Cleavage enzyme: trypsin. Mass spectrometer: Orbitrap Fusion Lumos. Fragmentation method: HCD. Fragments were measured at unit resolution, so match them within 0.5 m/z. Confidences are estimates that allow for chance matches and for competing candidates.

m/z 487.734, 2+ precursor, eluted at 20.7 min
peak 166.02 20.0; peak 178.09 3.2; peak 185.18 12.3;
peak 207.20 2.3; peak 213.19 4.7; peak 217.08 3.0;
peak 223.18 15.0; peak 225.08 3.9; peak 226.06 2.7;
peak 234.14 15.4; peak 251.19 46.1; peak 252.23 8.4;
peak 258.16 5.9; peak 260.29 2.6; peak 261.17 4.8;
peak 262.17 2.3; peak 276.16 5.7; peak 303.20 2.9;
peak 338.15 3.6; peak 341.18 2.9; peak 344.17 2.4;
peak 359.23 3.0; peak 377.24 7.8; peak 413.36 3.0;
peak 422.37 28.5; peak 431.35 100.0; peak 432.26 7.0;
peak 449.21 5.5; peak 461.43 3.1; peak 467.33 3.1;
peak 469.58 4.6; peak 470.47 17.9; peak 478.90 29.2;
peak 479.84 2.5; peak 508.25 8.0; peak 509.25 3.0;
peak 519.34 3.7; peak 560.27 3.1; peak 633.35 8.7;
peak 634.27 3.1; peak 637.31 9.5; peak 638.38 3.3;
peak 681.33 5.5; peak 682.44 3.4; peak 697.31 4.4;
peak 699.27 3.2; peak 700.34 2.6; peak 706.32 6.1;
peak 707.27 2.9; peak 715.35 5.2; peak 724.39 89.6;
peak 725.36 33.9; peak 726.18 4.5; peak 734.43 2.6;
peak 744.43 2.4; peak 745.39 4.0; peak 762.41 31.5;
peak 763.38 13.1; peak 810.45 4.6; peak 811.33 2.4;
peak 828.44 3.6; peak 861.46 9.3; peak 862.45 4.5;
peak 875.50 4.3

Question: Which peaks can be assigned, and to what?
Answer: y2+ (276.16), y3+ (377.24), y4+ (508.25), y5+ (637.31), y6+ (724.39), y7+ (861.46), y7++ (431.35), b2+ (251.19), b3+ (338.15), b4+ (467.33), b6+ (699.27), b7+ (828.44), y2-H2O+ (258.16), y3-H2O+ (359.23), y6-H2O+ (706.32), y7-H2O++ (422.37), b4-H2O+ (449.21), b6-H2O+ (681.33), b7-H2O+ (810.45), a2+ (223.18), b4++ or b2-NH3+ (234.14), parent-H2O++ (478.90), y4+ 13C (509.25), y5+ 13C (638.38), y6+ 13C (725.36), b7-H2O+ 13C (811.33), y7+ 13C (862.45)

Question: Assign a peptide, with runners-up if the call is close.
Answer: LHSEMTEK
Assignment confidence: secure, 99%

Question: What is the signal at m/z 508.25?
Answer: The peak at m/z 508.25 is y4+: the last 4 residues (MTEK), charge 1+.

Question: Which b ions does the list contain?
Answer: b2, b3, b4, b6 and b7.

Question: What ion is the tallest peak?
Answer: The identity of the m/z 431.35 peak is y7++: the last 7 residues (HSEMTEK), charge 2+.